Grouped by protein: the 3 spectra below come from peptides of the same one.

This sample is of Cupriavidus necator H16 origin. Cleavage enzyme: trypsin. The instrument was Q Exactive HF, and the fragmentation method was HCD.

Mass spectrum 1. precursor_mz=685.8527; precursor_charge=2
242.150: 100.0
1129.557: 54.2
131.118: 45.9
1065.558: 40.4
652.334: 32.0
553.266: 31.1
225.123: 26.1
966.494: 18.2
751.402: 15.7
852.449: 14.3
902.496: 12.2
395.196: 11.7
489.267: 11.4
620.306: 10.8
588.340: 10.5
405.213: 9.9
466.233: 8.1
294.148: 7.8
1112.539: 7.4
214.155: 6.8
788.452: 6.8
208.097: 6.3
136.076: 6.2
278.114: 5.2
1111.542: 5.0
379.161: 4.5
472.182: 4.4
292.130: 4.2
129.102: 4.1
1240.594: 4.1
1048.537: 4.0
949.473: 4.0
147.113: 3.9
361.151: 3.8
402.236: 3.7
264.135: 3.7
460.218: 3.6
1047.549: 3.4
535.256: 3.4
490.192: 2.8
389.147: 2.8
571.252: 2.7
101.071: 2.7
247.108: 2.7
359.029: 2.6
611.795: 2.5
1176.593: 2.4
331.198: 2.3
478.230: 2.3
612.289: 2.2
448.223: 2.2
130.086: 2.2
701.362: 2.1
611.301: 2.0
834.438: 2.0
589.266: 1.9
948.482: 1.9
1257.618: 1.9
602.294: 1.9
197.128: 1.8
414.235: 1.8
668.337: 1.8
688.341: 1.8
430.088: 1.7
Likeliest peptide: IQYNTVVSATM(ox)K
ID confidence: 0.99
Matched peaks:
Imm-Q	101.071
y1-H2O	129.102
y1-NH3	130.086
Imm-Y	136.076
y1	147.113
a2	214.155
b2-NH3	225.123
b2	242.150
int(QY-CO)	264.135
int(YN)	278.114
int(QY)	292.130
y2	294.148
y3-CH4SO	331.198
int(YNT-H2O)	361.151
int(YNT)	379.161
y3	395.196
y4-CH4SO	402.236
b3	405.213
int(NTVV)	414.235
y4-H2O	448.223
y4	466.233
int(YNTV)	478.230
y5-CH4SO	489.267
y5-H2O	535.256
y5	553.266
b5-H2O	602.294
b5	620.306
y6	652.334
b6-H2O	701.362
y7	751.402
y8-CH4SO	788.452
y8-H2O	834.438
y8	852.449
y9-CH4SO	902.496
y9-H2O	948.482
y9-NH3	949.473
y9	966.494
y10-CH4SO	1065.558
y10-H2O	1111.542
y10-NH3	1112.539
y10	1129.557
y11-NH3	1240.594
y11	1257.618

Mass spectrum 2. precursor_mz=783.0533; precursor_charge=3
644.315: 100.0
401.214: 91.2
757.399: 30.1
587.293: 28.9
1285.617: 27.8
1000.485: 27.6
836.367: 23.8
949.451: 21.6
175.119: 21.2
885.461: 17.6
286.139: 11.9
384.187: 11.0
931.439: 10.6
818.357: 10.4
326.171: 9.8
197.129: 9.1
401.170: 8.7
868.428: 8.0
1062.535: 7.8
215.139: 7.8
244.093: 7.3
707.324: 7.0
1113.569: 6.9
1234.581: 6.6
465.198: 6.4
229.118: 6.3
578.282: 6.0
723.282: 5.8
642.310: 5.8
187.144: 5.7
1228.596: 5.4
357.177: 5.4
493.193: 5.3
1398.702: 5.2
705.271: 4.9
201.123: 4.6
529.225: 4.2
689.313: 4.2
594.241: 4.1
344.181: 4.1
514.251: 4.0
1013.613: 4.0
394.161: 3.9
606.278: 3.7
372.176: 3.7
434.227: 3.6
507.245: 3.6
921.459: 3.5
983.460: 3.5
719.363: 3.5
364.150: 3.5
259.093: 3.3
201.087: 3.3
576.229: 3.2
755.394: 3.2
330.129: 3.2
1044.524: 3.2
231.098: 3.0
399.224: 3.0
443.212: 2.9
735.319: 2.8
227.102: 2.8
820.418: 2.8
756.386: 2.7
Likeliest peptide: ITEYAEELLGDLDQLGWPER
ID confidence: 0.99
Matched peaks:
y1	175.119
a2	187.144
b2-H2O	197.129
int(AE)	201.087
int(DL-CO)	201.123
b2	215.139
int(PE)	227.102
int(DL)	229.118
int(TE)	231.098
int(DQ)	244.093
int(EE)	259.093
int(LGD)	286.139
b3-H2O	326.171
int(AEE)	330.129
b3	344.181
int(LDQ)	357.177
int(EYA)	364.150
int(EEL)	372.176
y3-NH3	384.187
int(TEY)	394.161
int(LLGD)	399.224
y3	401.214
y7-H2O^2+	434.227
int(AEEL)	443.212
int(TEYA)	465.198
int(EYAE)	493.193
b4	507.245
b5	578.282
y4	587.293
y5	644.315
b6-H2O	689.313
b6	707.324
y6	757.399
b7-H2O	818.357
b7	836.367
y7-NH3	868.428
y7	885.461
a8	921.459
b8-H2O	931.439
b8	949.451
y8-NH3	983.460
y8	1000.485
b9-H2O	1044.524
b9	1062.535
y9	1113.569
y10	1228.596
b11	1234.581
y11	1285.617
y12	1398.702

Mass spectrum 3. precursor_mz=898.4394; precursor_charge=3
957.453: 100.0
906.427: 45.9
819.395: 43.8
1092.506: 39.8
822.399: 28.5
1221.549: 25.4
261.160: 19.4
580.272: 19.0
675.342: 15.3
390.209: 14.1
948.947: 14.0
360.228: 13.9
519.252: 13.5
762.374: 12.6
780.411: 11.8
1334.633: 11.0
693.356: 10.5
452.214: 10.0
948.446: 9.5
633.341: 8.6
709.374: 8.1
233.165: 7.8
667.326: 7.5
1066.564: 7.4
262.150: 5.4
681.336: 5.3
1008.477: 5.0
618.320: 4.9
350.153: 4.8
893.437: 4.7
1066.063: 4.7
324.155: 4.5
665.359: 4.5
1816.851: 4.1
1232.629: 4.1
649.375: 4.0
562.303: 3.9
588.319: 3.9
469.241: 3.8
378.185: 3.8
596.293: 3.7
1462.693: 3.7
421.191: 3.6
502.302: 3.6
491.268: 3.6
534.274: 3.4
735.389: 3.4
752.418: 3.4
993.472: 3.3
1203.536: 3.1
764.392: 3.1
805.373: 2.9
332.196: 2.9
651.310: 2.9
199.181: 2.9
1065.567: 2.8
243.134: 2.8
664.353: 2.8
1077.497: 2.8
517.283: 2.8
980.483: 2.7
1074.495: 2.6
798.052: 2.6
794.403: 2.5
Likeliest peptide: LFVMFAAPPEQQLEWSGSGVEGASR
ID confidence: 0.99
Matched peaks:
a2	233.165
int(LE)	243.134
b2	261.160
y2	262.150
int(PPE)	324.155
int(MFA)	350.153
b3	360.228
int(FVM)	378.185
y4	390.209
int(MFAA)	421.191
int(PPEQ)	452.214
b4	491.268
y5	519.252
int(PPEQQ)	580.272
y6	618.320
y7	675.342
int(PPEQQL)	693.356
b6	709.374
a7	752.418
y8	762.374
b7	780.411
y9	819.395
y10	906.427
y18-H2O^2+	948.446
y18-NH3^2+	948.947
y18^2+	957.453
y11-H2O	1074.495
y11	1092.506
y12-H2O	1203.536
y12	1221.549
y13	1334.633
y14	1462.693
y17	1816.851

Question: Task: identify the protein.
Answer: Leucine--tRNA ligase (leuS, Q0K707).

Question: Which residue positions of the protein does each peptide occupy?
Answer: ITEYAEELLGDLDQLGWPER (671-690), LFVMFAAPPEQQLEWSGSGVEGASR (1131-1155), IQYNTVVSATMK (1204-1215).

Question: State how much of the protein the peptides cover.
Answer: Sequence coverage is 4% (57 of 1343 residues).